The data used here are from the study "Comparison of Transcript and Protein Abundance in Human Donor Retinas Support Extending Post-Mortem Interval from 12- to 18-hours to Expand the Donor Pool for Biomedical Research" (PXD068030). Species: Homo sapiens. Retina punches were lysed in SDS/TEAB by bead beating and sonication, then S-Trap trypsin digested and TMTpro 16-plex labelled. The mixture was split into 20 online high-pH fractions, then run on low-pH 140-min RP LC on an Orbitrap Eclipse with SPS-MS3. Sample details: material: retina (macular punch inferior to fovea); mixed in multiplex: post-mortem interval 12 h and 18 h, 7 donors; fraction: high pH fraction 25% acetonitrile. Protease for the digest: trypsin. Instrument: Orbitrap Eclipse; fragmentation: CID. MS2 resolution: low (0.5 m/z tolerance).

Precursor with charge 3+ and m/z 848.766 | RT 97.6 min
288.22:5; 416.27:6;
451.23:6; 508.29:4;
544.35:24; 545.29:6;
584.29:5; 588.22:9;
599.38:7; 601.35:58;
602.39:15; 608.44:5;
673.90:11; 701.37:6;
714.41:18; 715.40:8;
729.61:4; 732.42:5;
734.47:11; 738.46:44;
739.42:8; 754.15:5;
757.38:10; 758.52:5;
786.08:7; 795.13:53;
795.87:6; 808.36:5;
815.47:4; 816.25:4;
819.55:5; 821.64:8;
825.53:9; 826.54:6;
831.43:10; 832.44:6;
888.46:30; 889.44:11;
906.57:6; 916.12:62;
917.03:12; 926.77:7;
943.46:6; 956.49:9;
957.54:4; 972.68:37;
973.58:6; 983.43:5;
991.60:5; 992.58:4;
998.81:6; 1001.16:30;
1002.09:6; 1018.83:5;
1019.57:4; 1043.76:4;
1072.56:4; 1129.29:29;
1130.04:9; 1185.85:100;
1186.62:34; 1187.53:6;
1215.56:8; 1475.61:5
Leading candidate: [TMTpro]-TMGYMPTEMELIELGQQIR
Certainty: very high
PTMs: a TMTpro tag on the N-terminus | Chemical formula: C104[13C]7H183N25[15N]2O34S3 | Theoretical neutral mass: 2543.2758 Da | Explained intensity: 70% | Protein match: Calcium-binding protein 5 (CABP5, Q9NP86) | Taxon: Homo sapiens | Order not shown by the fragments: T1-Y4, P6-E8, I12-E13
Peak annotations:
m/z 288.22: y2+
m/z 416.27: y3+
m/z 544.35: y4+
m/z 601.35: y5+
m/z 714.41: y6+
m/z 956.49: y8+
m/z 757.38: b4+
m/z 888.46: b5+
m/z 1215.56: b8+
m/z 673.90: b9++
m/z 1475.61: b10+
m/z 738.46: b10++
m/z 795.13: b11++
m/z 916.12: b13++
m/z 972.68: b14++
m/z 1001.16: b15++
m/z 1129.29: b17++
m/z 1185.85: b18++
m/z 584.29: y5-NH3+
m/z 825.53: y7-H2O+
m/z 545.29: y4+ 13C
m/z 602.39: y5+ 13C
m/z 715.40: y6+ 13C
m/z 758.52: b4+ 13C
m/z 889.44: b5+ 13C
m/z 957.54: y8+ 13C